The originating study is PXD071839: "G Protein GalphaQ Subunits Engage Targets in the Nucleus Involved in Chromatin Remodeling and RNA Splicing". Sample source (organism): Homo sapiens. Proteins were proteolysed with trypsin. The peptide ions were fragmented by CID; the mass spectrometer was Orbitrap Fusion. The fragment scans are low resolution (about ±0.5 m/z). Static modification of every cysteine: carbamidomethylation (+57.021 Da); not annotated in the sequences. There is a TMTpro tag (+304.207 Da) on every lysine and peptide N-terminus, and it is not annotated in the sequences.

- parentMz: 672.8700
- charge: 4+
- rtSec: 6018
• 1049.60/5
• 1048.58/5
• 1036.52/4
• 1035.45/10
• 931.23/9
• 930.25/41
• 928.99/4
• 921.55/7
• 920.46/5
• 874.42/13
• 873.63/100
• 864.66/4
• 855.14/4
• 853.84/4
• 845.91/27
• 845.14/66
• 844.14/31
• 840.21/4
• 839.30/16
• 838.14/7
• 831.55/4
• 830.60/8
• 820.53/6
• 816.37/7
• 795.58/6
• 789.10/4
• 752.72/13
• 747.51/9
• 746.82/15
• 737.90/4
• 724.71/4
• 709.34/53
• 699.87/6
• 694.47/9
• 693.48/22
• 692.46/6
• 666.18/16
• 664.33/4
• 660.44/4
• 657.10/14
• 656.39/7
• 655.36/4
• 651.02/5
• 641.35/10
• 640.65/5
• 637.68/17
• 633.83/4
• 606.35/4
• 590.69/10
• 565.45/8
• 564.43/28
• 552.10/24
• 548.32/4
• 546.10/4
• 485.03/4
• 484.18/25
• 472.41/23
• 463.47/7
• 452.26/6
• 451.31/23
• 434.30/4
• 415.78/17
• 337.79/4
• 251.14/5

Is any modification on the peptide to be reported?
No, there is none to report.

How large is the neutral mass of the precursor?
The value is 2687.451 Da, the product of (m/z − 1.00728) and 4.

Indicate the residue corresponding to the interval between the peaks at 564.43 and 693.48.
The gap equals 129.05 and corresponds to glutamate (E), which has a residue mass of 129.04.

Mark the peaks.
415.78: y4^2
451.31: y1
452.26: y1 M+1
472.41: y5^2
552.10: y8^3
564.43: y2
565.45: y2 M+1
590.69: y9^3 or b8-H2O^2
666.18: b12^3
692.46: b4
693.48: y3
694.47: y3 M+1
709.34: b13^3
752.72: y14^3
830.60: y4
831.55: y4 M+1
873.63: b10^2
920.46: b6
930.25: b11^2
1035.45: b7
1036.52: b7 M+1

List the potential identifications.
1. EGNSVEDYKDLHELK [almost certain]